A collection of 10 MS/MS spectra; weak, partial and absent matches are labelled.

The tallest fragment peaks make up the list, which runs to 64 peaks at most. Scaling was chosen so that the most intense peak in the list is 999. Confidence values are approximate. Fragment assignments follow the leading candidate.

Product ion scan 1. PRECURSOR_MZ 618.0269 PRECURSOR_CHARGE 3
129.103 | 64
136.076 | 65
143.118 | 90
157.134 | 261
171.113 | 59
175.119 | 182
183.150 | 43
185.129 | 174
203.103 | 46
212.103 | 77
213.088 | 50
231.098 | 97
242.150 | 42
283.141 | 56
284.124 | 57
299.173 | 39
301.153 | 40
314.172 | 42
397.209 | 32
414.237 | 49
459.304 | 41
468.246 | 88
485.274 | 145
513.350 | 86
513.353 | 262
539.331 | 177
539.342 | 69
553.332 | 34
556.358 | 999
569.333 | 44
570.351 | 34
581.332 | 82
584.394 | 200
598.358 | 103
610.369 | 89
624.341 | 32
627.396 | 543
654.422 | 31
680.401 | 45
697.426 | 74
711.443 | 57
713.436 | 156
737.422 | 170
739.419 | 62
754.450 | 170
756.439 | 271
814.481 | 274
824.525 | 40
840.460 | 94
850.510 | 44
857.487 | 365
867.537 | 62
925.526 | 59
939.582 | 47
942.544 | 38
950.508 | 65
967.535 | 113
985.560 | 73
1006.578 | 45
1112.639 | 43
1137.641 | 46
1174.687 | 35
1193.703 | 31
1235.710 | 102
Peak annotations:
756.439  y7
171.113  b1
598.358  b11++
129.103  y1-H2O
739.419  y7-NH3
754.450  y15-H2O++
950.508  b9-H2O
143.118  a1
Suggested sequence: [Carbamidomethyl]-LRVSVADVAKVDQPGLK, 0.20; LRVSVADVAK[Carbamidomethyl]VDQPGLK, 0.10
The doubt is over which residue is modified.

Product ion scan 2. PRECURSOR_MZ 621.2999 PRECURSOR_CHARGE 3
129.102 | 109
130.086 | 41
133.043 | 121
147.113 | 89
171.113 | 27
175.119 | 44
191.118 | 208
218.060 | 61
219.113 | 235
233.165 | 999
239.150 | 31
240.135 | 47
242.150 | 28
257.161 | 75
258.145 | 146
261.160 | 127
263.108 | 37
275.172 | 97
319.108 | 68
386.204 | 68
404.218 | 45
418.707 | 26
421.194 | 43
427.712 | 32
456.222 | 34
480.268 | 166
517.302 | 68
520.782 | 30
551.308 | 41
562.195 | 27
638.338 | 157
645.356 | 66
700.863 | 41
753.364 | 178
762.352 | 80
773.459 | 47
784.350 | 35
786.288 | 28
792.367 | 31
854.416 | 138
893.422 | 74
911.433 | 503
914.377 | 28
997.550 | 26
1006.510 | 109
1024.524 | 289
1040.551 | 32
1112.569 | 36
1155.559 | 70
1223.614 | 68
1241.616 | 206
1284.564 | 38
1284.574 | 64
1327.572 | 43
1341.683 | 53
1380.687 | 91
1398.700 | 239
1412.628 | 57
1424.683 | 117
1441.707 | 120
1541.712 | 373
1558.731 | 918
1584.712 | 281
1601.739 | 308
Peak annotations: none made
Suggested sequence: unassigned

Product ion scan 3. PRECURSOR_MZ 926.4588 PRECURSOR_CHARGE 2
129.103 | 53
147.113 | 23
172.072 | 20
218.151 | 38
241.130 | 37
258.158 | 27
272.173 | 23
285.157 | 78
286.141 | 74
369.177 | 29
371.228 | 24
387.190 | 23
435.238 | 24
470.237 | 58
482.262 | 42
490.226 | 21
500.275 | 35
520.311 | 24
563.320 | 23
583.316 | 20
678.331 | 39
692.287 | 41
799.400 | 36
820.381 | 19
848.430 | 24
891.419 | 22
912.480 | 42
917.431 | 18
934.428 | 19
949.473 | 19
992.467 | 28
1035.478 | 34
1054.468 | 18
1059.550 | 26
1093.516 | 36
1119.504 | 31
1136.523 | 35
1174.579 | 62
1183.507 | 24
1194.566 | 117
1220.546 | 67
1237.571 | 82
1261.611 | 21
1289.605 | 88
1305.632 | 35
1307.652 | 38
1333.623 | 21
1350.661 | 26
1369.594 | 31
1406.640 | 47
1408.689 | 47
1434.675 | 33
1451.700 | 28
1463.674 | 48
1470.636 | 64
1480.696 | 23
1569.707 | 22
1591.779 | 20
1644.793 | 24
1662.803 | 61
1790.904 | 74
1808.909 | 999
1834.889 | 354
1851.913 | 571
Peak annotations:
147.113  y1
218.151  y2
563.320  y5
258.158  b2
470.237  b4
583.316  b5
799.400  b7
912.480  b8
1059.550  b9
1174.579  b10
1289.605  b11
1463.674  b13
129.103  y1-H2O
1480.696  y13-NH3
241.130  b2-NH3
1261.611  a11
1851.913  prec
Suggested sequence: TRPDLSEIFDDSSK[Carbamyl]AK, 0.85
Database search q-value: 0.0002 | Stretches of unproven order: T1-R2, P3-D4, S6-E7

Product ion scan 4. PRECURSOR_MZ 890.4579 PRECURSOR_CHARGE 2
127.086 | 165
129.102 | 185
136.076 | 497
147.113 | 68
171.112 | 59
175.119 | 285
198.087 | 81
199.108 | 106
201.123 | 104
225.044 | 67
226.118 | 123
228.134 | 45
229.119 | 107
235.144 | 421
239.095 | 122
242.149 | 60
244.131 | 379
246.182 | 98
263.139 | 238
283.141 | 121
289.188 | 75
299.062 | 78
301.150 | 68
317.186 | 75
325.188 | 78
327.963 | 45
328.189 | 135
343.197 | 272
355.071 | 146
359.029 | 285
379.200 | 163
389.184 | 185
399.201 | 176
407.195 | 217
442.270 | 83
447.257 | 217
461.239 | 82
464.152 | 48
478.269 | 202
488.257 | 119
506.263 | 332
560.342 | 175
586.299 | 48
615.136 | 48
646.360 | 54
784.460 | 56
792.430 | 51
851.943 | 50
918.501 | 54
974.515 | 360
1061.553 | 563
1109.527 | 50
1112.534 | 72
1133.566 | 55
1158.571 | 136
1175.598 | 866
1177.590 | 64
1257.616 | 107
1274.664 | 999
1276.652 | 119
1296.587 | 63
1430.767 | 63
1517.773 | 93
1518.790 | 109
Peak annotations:
147.113  y1
246.182  y2
447.257  y4
560.342  y5
974.515  y9
1061.553  y10
1175.598  y11
1274.664  y12
1430.767  y14
1517.773  y15
263.139  b2
407.195  b4
506.263  b5
129.102  y1-H2O
784.460  y7-H2O
1158.571  y11-NH3
389.184  b4-H2O
488.257  b5-H2O
235.144  a2
379.200  a4
478.269  a5
226.118  internal SGV-H2O
228.134  internal LN
244.131  internal SGV
283.141  internal VNS-H2O
301.150  internal VNS
343.197  internal SGVV
136.076  immonium Y
1518.790  y15 isotope
Suggested sequence: VYSGVVNSGDT[Formyl]ILNSVK, 0.85
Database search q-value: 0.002 | Stretches of unproven order: V1-Y2, G9-I12, N14-S15

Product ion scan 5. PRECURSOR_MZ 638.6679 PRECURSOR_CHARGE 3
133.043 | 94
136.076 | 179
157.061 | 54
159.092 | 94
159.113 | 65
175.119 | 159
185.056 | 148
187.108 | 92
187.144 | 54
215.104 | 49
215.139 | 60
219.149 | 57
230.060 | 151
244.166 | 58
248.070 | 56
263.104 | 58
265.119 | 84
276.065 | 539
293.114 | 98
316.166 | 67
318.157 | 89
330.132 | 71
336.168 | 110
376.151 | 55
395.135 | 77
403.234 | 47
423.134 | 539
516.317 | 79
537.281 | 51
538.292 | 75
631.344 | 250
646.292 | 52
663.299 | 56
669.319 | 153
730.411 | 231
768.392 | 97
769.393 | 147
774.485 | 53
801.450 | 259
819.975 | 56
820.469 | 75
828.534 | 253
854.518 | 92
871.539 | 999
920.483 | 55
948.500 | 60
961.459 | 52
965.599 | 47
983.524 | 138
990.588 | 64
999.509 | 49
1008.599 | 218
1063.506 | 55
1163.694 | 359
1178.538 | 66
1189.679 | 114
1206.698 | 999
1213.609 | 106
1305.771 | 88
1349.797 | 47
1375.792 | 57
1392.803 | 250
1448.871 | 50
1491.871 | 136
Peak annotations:
175.119  y1
774.485  y6
871.539  y7
1008.599  y8
1206.698  y10
1305.771  y11
1392.803  y12
1491.871  y13
819.975  y14++
276.065  b2
423.134  b3
854.518  y7-NH3
990.588  y8-H2O
1189.679  y10-NH3
133.043  a1
248.070  a2
395.135  a3
159.113  internal VS-CO
187.108  internal VS
187.144  internal TI-CO
215.139  internal TI
263.104  internal DF
318.157  internal PTH-H2O
336.168  internal PTH
820.469  y14++ isotope
Suggested sequence: C[Carbamidomethyl]DFVSVPTHPTITK[Carbamyl]LR, 0.85
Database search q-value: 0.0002 | Stretches of unproven order: C1-D2, P7-T8, T11-L15

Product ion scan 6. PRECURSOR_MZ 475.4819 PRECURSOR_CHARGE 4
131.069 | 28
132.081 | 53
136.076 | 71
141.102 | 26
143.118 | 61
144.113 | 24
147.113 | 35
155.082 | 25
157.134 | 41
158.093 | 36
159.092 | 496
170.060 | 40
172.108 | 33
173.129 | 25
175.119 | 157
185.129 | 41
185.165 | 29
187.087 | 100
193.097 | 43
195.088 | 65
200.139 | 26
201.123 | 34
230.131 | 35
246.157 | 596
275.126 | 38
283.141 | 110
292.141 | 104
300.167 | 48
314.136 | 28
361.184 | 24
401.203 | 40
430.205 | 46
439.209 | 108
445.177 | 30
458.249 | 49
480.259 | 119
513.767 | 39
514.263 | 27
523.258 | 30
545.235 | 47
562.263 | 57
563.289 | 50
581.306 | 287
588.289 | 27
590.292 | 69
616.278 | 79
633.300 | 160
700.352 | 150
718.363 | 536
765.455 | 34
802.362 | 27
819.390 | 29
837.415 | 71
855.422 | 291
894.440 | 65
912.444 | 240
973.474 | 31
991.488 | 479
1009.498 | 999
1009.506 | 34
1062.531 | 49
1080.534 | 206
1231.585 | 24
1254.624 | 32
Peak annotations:
175.119  y1
480.259  y4
581.306  y5
718.363  y6
855.422  y7
912.444  y8
1009.498  y9
1080.534  y10
172.108  b1
300.167  b2
562.263  b4
633.300  b5
158.093  y1-NH3
563.289  y5-H2O
700.352  y6-H2O
837.415  y7-H2O
894.440  y8-H2O
991.488  y9-H2O
1062.531  y10-H2O
283.141  b2-NH3
430.205  b3-NH3
545.235  b4-NH3
616.278  b5-NH3
144.113  a1
155.082  internal PG
195.088  internal GH
275.126  internal HH
292.141  internal PGH
159.092  immonium W
Suggested sequence: [Carbamyl]-KQFDAWAPGHHTGTFR, 0.85
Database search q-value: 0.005 | Stretches of unproven order: F3-D4, G13-F15

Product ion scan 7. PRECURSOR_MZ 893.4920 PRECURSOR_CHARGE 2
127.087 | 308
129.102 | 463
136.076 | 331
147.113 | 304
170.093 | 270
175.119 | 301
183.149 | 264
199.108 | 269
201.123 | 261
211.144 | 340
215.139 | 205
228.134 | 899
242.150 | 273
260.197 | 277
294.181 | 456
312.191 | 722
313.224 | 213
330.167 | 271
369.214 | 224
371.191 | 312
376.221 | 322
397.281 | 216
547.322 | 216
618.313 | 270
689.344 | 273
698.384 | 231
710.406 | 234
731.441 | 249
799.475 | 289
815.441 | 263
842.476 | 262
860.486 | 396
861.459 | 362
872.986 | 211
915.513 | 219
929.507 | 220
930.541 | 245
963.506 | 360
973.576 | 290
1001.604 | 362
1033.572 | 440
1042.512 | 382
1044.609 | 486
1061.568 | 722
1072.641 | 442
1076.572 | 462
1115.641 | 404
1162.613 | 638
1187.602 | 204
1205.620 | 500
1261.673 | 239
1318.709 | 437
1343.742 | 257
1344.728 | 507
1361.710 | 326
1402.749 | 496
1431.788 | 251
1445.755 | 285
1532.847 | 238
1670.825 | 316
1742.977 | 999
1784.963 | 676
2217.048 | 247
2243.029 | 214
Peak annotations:
147.113  y1
260.197  y2
842.476  y8
929.507  y9
1076.572  y10
1205.620  y11
1361.710  y13
211.144  b2
312.191  b3
710.406  b7
129.102  y1-H2O
1187.602  y11-H2O
294.181  b3-H2O
183.149  a2
369.214  internal PTLG
Suggested sequence: LPTLGVEFSGPGAK[Carbamyl]ELK, 0.85
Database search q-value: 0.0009 | Stretches of unproven order: L1-P2, G5-V6, G10-E15

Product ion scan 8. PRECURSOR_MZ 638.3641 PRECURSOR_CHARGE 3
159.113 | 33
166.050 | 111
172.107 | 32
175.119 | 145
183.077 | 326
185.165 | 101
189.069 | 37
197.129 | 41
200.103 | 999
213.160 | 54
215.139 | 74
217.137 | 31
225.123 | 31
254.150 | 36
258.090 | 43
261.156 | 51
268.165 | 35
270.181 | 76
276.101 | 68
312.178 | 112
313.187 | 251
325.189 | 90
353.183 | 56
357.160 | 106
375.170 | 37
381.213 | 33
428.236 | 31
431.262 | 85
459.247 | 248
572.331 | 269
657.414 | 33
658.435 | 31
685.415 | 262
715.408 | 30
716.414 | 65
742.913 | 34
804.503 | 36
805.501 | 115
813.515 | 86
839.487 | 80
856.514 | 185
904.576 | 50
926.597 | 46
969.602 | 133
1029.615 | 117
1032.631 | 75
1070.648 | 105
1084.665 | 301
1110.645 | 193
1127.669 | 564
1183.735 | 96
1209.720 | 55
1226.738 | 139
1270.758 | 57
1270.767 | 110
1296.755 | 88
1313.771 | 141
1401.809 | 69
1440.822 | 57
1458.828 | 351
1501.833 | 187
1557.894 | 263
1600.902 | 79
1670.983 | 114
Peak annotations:
175.119  y1
312.178  y2
459.247  y3
572.331  y4
685.415  y5
856.514  y6
969.602  y7
1070.648  y8
1127.669  y9
1226.738  y10
1313.771  y11
1501.833  y13
1600.902  y14
200.103  b2
313.187  b3
839.487  y6-NH3
1110.645  y9-NH3
1209.720  y10-NH3
1296.755  y11-NH3
742.913  y13-NH3++
183.077  b2-NH3
172.107  a2
185.165  internal IV-CO
189.069  internal GM
197.129  internal TL-H2O
213.160  internal IV
215.139  internal TL
258.090  internal GMS-H2O
261.156  internal LF
270.181  internal IVG
276.101  internal GMS
375.170  internal VGMS
Suggested sequence: AQIVGMSVGTLK[Carbamyl]ILFHR, 0.90
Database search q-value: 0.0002 | Stretches of unproven order: A1-Q2, G5-M6

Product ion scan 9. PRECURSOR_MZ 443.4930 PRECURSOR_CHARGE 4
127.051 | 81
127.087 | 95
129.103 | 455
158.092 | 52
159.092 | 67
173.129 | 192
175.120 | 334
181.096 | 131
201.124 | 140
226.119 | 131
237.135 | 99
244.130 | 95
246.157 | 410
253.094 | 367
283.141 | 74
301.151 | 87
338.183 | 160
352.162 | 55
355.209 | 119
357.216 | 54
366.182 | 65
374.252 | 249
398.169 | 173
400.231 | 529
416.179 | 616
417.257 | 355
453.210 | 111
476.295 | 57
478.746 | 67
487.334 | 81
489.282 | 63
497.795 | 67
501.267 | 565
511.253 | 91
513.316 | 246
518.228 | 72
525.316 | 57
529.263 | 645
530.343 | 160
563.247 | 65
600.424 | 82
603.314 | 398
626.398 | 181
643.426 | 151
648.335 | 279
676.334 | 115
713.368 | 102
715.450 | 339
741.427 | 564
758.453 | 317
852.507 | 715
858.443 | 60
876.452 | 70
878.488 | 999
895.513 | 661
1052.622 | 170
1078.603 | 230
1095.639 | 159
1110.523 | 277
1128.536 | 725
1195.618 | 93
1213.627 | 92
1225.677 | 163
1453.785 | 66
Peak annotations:
175.120  y1
246.157  y2
417.257  y3
530.343  y4
643.426  y5
758.453  y6
895.513  y7
497.795  y8++
1095.639  y9
301.151  b3
416.179  b4
529.263  b5
676.334  b6
876.452  b8
1128.536  b10
158.092  y1-NH3
400.231  y3-NH3
513.316  y4-NH3
626.398  y5-NH3
741.427  y6-NH3
878.488  y7-NH3
489.282  y8-NH3++
1078.603  y9-NH3
1225.677  y10-NH3
1453.785  y12-NH3
283.141  b3-H2O
398.169  b4-H2O
511.253  b5-H2O
858.443  b8-H2O
1110.523  b10-H2O
501.267  a5
648.335  a6
173.129  internal TV-CO
201.124  internal TV
237.135  internal VH
244.130  internal DK
253.094  internal HD
338.183  internal TVH
352.162  internal VHD
357.216  internal KDI
366.182  internal HDI
453.210  internal TVHD
Suggested sequence: GDKDIFTVHDILK[Carbamyl]AR, 0.90
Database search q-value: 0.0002 | Stretches of unproven order: G1-K3

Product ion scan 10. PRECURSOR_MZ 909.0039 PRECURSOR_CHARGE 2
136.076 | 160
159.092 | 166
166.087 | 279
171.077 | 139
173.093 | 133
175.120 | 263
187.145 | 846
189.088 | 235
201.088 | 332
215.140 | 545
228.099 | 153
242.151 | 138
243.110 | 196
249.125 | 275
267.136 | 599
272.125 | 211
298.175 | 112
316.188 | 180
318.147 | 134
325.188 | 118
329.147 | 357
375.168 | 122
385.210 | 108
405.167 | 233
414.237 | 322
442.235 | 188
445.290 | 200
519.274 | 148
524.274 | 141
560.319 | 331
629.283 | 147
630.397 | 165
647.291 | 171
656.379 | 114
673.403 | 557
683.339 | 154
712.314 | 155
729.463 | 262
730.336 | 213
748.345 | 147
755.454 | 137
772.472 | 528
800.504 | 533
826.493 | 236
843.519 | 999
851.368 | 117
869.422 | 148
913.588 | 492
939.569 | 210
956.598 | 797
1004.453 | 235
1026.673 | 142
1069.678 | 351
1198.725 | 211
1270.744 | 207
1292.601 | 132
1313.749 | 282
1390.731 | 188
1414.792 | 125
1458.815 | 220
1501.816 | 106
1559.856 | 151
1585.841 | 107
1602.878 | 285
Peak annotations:
175.120  y1
445.290  y3
560.319  y4
673.403  y5
772.472  y6
956.598  y8
1069.678  y9
1198.725  y10
1313.749  y11
1414.792  y12
1501.816  y13
1602.878  y14
215.140  b2
316.188  b3
748.345  b7
656.379  y5-NH3
939.569  y8-NH3
1585.841  y14-NH3
298.175  b3-H2O
385.210  b4-H2O
730.336  b7-H2O
187.145  a2
171.077  internal TS-H2O
189.088  internal TS
405.167  internal TSTD
Suggested sequence: TITSTDELLAVLDK[Carbamyl]VR, 0.90
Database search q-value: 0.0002 | Stretches of unproven order: T1-I2, L9-A10, K14-V15

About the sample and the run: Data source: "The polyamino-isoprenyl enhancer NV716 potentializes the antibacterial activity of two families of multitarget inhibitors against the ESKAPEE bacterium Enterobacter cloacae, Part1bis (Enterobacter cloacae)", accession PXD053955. organism=Enterobacter cloacae. Cleaved with trypsin. The data come from Q Exactive Plus. Where isotope peaks gave a fragment's charge, it was converted to its singly charged m/z.